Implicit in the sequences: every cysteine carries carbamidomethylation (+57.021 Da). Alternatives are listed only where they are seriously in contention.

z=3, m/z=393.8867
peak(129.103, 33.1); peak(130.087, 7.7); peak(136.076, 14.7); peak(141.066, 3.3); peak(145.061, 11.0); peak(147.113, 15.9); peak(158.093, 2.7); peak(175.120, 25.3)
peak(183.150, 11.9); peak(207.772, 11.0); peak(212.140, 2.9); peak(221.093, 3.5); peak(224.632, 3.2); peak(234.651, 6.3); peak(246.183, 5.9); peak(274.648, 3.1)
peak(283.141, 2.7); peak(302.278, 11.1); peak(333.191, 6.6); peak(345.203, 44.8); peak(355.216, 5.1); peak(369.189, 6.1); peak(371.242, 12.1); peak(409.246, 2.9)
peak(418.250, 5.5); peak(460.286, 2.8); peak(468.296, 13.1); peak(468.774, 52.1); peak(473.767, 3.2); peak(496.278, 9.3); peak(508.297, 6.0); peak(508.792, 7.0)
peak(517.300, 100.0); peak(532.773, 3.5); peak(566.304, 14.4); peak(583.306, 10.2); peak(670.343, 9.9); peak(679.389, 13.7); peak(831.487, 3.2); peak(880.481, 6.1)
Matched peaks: 129.103 (y1-18); 130.087 (y1-17); 136.076 (immonium Y); 147.113 (y1); 246.183 (y2); 283.141 (b3-17); 409.246 (y3); 496.278 (y4); 583.306 (y5); 670.343 (y6); 880.481 (y8)
Top candidate: NGKPISSSYVK (90%)
Elemental formula: C52H86N14O17
Explained intensity: 23%
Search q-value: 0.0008
Source protein: ATP-dependent 6-phosphofructokinase, liver type (PFKL, P17858)
Protein positions: 270-280
Taxon: Homo sapiens
Residues the ladder does not order: N1-K3, P4-I5

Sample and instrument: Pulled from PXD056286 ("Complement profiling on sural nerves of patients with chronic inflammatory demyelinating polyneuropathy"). The sample is from Homo sapiens. Sample conditions: material: sural nerve. The proteins were cleaved with trypsin. Instrument: Q Exactive HF, HCD.